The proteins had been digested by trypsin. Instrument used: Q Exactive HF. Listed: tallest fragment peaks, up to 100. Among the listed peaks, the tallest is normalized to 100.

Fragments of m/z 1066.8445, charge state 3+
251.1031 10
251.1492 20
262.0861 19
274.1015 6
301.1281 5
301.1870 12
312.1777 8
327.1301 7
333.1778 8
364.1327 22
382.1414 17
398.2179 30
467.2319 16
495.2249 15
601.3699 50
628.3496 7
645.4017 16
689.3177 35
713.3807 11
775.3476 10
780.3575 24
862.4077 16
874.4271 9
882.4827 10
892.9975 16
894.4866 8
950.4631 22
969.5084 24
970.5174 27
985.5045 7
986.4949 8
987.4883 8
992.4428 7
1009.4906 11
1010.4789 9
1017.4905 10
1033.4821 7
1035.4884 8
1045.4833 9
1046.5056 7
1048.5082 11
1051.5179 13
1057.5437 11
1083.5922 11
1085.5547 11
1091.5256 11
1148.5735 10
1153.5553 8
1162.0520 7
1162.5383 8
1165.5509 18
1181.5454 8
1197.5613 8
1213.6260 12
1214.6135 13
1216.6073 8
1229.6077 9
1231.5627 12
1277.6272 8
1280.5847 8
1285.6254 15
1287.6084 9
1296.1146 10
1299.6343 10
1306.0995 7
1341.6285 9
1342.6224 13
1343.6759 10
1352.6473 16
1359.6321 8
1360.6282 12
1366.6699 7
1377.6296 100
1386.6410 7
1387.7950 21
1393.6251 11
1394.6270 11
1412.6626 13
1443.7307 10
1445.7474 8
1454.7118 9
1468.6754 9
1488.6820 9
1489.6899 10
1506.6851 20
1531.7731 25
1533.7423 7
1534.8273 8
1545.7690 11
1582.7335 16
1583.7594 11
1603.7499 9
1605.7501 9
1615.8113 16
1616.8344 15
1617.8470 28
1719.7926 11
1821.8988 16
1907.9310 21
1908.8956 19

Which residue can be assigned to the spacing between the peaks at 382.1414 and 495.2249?
The interval measures 113.0835 and matches leucine or isoleucine (L/I), residue mass 113.0841.

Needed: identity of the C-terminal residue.
That is lysine (K).

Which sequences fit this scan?
YSMIIEDGTVKELNVEPDNTGLSC[Carbamidomethyl]SLADK (confident)

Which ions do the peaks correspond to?
251.1031 b(2)
274.1015 int DGT
327.1301 int PDN
333.1778 y(3)
364.1327 b(3)-H2O
382.1414 b(3)
467.2319 a(4)
495.2249 b(4)
689.3177 y(13)²⁺
780.3575 y(7)
950.4631 y(9)
992.4428 b(9)-H2O
1017.4905 b(18)²⁺
1033.4821 y(10)-H2O
1051.5179 y(10)
1091.5256 b(10)-H2O
1153.5553 b(21)²⁺
1165.5509 y(11)
1280.5847 y(12)
1287.6084 y(24)-NH3²⁺
1296.1146 y(24)²⁺
1352.6473 y(25)²⁺
1359.6321 y(13)-H2O
1360.6282 y(13)-NH3
1366.6699 b(12)
1377.6296 y(13)
1488.6820 y(14)-H2O
1489.6899 y(14)-H2O iso1
1506.6851 y(14)
1605.7501 y(15)
1719.7926 y(16)
1821.8988 b(16)

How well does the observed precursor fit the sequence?
The calculated m/z equals 1066.8442; accordingly, the error equals +0.3 ppm.

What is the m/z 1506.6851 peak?
That peak, m/z 1506.6851, is y(14): the last 14 residues (EPDNTGLSCSLADK), charge 1+.